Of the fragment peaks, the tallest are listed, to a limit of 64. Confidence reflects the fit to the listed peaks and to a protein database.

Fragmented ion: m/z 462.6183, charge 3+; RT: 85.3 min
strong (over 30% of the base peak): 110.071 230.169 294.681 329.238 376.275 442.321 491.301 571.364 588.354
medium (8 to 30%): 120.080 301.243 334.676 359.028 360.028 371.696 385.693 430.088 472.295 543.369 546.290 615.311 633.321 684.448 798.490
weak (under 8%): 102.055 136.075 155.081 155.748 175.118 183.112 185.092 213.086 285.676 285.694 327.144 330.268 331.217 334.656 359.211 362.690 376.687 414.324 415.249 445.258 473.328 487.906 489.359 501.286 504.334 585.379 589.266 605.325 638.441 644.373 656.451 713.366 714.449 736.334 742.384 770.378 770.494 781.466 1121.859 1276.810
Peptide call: (tmt)-VIELNPDK(tmt) (confident)
Mods: a TMT 6/10/11-plex tag on the N-terminus and a TMT 6/10/11-plex tag on K8
Cleavages seen: 7 of 7
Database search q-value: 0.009
Species: Felis catus
Order not shown by the fragments: none
Peak assignments:
* 102.055 = imm(E)
* 185.092 = int PD-CO
* 213.086 = int PD
* 230.169 = tag ion
* 285.676 = y_3-H2O++
* 294.681 = y_3++
* 301.243 = a_1
* 329.238 = b_1
* 376.275 = y_1
* 414.324 = a_2
* 442.321 = b_2
* 491.301 = y_2
* 543.369 = a_3
* 571.364 = b_3
* 588.354 = y_3
* 656.451 = a_4
* 684.448 = b_4
* 770.494 = a_5
* 781.466 = b_5-NH3
* 798.490 = b_5

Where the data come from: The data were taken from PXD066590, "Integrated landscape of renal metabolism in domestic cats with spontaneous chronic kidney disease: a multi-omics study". The sample analysed here came from Felis catus. Conditions of this sample: material: kidney cortex. Peptides were produced with trypsin as the protease. MS used: Orbitrap Fusion Lumos.